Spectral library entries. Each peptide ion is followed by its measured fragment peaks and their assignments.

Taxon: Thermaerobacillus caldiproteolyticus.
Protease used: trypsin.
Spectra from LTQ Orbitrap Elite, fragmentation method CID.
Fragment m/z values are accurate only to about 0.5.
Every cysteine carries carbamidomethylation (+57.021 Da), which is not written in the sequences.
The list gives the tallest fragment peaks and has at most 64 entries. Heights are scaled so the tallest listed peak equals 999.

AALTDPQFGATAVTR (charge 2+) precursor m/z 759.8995
256.12 / 44 <b3>
276.09 / 59 <y2>
312.07 / 51
330.31 / 34
339.13 / 38
341.20 / 37
357.12 / 48
375.20 / 39 <y3>
442.28 / 29
446.29 / 77 <y4>
454.22 / 170 <b5-H2O>
455.20 / 48 <b5-H2O M+1>
472.21 / 207 <b5>
473.25 / 48 <b5 M+1>
500.27 / 33
524.53 / 237 <y10++>
547.29 / 132 <y5>
548.28 / 30 <y5 M+1>
581.86 / 42 <y11++>
582.66 / 27
618.36 / 46 <y6>
632.47 / 97 <y12++>
675.40 / 242 <y7>
676.36 / 79 <y7 M+1>
677.37 / 27
680.38 / 35 <b7-NH3>
689.13 / 218 <y13++>
696.50 / 41
697.40 / 81 <b7>
698.41 / 33 <b7 M+1>
702.54 / 28
716.31 / 37
724.32 / 30
727.51 / 34
738.20 / 40
741.41 / 141
742.38 / 171
743.28 / 43
751.22 / 254 <p-H2O++>
822.50 / 130 <y8>
823.50 / 49 <y8 M+1>
844.47 / 122 <b8>
845.41 / 60 <b8 M+1>
950.62 / 29 <y9>
951.58 / 29
954.54 / 50 <b10-H2O>
955.39 / 60
972.54 / 72 <b10>
973.64 / 58
990.00 / 30
1047.62 / 999 <y10>
1048.60 / 569 <y10 M+1>
1049.62 / 169
1073.59 / 51 <b11>
1074.68 / 27 <b11 M+1>
1144.55 / 31
1162.66 / 237 <y11>
1163.62 / 113 <y11 M+1>
1164.69 / 43
1243.69 / 75 <b13>
1244.70 / 62 <b13 M+1>
1245.94 / 32
1263.70 / 90 <y12>
1264.65 / 59 <y12 M+1>
Match confidence: 99%

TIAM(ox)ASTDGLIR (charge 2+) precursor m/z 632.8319
187.06 / 136 <a2>
215.14 / 128 <b2>
218.95 / 66
286.08 / 71 <b3>
287.18 / 66
288.12 / 106 <y2>
341.23 / 65
361.19 / 72
394.18 / 137
412.17 / 239
418.37 / 106
430.26 / 242
433.19 / 172 <b4>
458.27 / 193 <y4>
465.20 / 192
473.33 / 65
476.22 / 182 <a5>
483.21 / 897
484.19 / 173
485.32 / 72
486.23 / 167 <b5-H2O>
490.35 / 119 <y9++>
494.51 / 62
501.23 / 380
502.27 / 78
504.16 / 180 <b5>
507.70 / 78
516.72 / 108
517.44 / 83
525.81 / 999 <y10++>
526.55 / 166
558.57 / 65
568.34 / 98
569.26 / 76
573.27 / 199 <y5 or b6-H2O>
574.48 / 83
575.26 / 221
592.26 / 67
596.29 / 144
597.18 / 73
600.87 / 154
601.56 / 78
610.14 / 67
614.56 / 432
615.39 / 263
623.34 / 319 <p-H2O++>
623.95 / 202
624.67 / 107
674.37 / 274 <y6>
675.51 / 69 <y6 M+1>
691.28 / 701
712.88 / 96
713.67 / 69
725.67 / 73
761.38 / 559 <y7>
762.42 / 157 <y7 M+1>
790.46 / 113
832.56 / 668 <y8>
833.37 / 201 <y8 M+1>
979.46 / 222 <y9>
980.71 / 109
1050.68 / 588 <y10>
1051.54 / 252 <y10 M+1>
1090.63 / 63 <b11>
Match confidence: 99%